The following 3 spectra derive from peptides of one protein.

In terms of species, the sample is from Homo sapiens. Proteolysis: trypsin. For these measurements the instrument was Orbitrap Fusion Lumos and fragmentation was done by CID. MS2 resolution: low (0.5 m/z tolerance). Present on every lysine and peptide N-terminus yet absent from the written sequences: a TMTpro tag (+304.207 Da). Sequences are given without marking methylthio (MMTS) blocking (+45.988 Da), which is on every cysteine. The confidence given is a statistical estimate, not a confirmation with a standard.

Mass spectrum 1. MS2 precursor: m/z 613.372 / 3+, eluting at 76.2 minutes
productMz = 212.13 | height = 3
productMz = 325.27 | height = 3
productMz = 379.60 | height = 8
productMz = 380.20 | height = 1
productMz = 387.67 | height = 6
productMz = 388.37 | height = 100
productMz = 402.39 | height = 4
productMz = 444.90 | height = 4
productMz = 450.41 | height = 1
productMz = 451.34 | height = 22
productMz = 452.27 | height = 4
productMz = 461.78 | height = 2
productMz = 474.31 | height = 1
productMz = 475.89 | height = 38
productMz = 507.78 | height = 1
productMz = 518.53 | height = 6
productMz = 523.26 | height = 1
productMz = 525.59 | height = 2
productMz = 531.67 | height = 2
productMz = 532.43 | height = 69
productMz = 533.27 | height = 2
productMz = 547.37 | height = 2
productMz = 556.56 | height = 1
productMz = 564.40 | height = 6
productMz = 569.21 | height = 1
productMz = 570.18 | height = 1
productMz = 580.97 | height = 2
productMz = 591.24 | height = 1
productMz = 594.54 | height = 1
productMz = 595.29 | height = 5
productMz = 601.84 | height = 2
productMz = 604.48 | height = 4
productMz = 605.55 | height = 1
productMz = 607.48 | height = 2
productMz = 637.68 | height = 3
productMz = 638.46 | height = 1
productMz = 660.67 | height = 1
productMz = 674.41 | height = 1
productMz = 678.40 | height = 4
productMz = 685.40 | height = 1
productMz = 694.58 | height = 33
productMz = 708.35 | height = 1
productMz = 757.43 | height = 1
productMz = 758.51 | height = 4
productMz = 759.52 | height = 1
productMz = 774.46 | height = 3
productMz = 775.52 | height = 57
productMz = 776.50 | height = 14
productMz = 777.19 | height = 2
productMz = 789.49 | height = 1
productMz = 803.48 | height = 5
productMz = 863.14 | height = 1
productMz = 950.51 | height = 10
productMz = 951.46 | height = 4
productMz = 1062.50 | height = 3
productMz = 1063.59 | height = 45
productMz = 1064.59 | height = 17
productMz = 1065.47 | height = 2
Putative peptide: QLQEFIPNIK 0.99
Fragment assignments: y4²⁺ 388.37, b6²⁺ 532.43, y4 775.52, b6 1063.59, b5²⁺ 475.89, b9²⁺ 694.58, y1 451.34, b6+i 1064.59, y4+i 776.50, b5 950.51, y2 564.40, b4 803.48, y4-NH3 758.51, y1+i 452.27, y5²⁺ 444.90, y3 678.40, b5+i 951.46, y4-NH3+i 759.52

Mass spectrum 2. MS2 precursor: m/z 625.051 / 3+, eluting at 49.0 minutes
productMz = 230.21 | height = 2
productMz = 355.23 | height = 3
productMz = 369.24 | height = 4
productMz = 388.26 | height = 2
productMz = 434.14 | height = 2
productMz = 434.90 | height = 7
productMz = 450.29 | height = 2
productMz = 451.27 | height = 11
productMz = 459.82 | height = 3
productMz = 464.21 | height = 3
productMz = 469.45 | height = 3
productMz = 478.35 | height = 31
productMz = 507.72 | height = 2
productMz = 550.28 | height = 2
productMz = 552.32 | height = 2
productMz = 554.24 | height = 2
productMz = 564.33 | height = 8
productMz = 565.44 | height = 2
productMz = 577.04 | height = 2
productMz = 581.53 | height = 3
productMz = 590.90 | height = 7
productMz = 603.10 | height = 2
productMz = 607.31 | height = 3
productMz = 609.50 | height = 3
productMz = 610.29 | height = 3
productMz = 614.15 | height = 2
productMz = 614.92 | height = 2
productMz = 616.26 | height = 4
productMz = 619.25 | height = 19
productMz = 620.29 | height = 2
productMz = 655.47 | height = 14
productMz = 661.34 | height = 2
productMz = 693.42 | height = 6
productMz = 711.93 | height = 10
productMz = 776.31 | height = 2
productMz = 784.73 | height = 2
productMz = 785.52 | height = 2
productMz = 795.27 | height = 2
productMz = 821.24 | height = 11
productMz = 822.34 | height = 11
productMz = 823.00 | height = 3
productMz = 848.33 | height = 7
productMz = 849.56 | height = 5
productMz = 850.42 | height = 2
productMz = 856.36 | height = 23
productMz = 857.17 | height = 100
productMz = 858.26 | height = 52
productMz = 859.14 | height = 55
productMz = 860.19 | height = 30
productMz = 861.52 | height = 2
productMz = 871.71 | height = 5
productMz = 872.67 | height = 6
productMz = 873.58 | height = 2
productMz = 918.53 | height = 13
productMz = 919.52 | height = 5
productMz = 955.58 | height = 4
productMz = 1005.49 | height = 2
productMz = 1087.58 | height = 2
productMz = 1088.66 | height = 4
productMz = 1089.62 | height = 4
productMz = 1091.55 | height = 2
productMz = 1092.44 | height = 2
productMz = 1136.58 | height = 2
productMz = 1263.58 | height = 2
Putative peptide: KMSPQELK 0.99
Fragment assignments: b3²⁺ 478.35, precursor-H2O³⁺ 619.25, b6²⁺ 655.47, y5 918.53, y1 451.27, b7²⁺ 711.93, y2 564.33, b2²⁺ 434.90, b5²⁺ 590.90, y3 693.42, y5+i 919.52, b3 955.58, b1²⁺ 369.24, y5²⁺ 459.82, y2+i 565.44, y6 1005.49, y7 1136.58

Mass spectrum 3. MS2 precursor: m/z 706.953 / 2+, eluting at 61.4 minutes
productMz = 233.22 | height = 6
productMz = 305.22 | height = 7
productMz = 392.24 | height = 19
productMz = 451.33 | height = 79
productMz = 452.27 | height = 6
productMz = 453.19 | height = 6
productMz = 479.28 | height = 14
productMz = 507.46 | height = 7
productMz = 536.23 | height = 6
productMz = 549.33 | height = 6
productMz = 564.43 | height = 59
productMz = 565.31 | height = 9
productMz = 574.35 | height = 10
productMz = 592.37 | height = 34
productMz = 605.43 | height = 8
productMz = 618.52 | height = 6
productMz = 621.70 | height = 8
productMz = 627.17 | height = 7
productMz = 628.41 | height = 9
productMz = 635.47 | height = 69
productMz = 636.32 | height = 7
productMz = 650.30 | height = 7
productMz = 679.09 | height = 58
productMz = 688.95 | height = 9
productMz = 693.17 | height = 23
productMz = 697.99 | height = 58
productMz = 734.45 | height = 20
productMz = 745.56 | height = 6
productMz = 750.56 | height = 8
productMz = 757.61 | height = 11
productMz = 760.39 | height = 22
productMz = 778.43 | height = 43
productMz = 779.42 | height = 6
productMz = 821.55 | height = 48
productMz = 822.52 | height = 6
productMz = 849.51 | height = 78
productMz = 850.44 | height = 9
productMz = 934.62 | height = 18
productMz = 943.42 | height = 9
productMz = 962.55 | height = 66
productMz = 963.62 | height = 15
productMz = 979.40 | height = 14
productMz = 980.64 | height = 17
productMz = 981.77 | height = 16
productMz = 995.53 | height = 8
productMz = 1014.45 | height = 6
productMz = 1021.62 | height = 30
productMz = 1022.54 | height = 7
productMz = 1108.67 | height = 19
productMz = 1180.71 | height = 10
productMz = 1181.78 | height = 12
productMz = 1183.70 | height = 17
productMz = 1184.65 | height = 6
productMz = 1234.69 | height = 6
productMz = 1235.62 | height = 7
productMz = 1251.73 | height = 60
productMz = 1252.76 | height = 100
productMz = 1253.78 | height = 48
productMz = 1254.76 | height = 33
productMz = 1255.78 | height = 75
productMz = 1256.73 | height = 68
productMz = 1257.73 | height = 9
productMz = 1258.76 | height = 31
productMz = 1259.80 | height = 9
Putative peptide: SSLSVALK 0.99
Fragment assignments: y1 451.33, b6 849.51, y3 635.47, b7 962.55, y2 564.43, precursor-H2O²⁺ 697.99, y5 821.55, b5 778.43, b3 592.37, y7 1021.62, b5-H2O 760.39, y4 734.45, b1 392.24, y6 934.62, b7+i 963.62, b2 479.28, b3-H2O 574.35, b6+i 850.44, y2+i 565.31, y7+i 1022.54, y3+i 636.32, b5+i 779.42, y1+i 452.27, y3-NH3 618.52, y5+i 822.52

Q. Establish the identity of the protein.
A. Transcription termination factor 1 (TTF1, Q15361).

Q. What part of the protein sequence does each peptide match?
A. QLQEFIPNIK (497-506), SSLSVALK (649-656), KMSPQELK (688-695).

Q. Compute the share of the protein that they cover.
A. 26 of 905 residues covered (3%).